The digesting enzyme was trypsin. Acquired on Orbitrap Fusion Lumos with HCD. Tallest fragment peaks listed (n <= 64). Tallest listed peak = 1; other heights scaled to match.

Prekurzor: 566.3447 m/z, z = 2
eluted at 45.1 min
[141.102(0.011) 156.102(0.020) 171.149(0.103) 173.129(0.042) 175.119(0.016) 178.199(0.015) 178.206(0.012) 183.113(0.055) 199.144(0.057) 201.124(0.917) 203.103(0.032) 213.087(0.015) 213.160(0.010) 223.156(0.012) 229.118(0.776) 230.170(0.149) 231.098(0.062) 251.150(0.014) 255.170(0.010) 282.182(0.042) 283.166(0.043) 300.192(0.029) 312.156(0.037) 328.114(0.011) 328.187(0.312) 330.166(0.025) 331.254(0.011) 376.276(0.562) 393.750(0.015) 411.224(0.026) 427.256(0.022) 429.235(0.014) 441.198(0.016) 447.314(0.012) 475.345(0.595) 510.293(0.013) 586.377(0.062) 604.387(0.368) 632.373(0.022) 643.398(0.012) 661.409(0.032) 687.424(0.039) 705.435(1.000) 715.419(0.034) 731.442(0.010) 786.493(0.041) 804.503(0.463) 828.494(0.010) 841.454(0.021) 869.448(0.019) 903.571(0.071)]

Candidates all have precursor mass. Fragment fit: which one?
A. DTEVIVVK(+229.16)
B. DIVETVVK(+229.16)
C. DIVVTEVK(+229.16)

DIVVTEVK(+229.16), choice C.

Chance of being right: 99%
Peak labels: 705.435 = y4; 201.124 = a2; 229.118 = b2; 475.345 = y2; 376.276 = y1; 804.503 = y5; 604.387 = y3; 328.187 = b3; 230.170 = intact tag; 171.149 = int(VV-CO); 903.571 = y6; 586.377 = y3-H2O; 231.098 = int(TE); 199.144 = int(VV); 786.493 = y5-H2O; 687.424 = y4-H2O; 312.156 = int(VTE-H2O); 203.103 = int(TE-CO); 300.192 = a3; 330.166 = int(VTE); 427.256 = b4; 393.750 = y5-H2O^2+; 213.087 = int(TE-H2O); 429.235 = int(VVTE); 510.293 = b5-H2O; 213.160 = int(IV)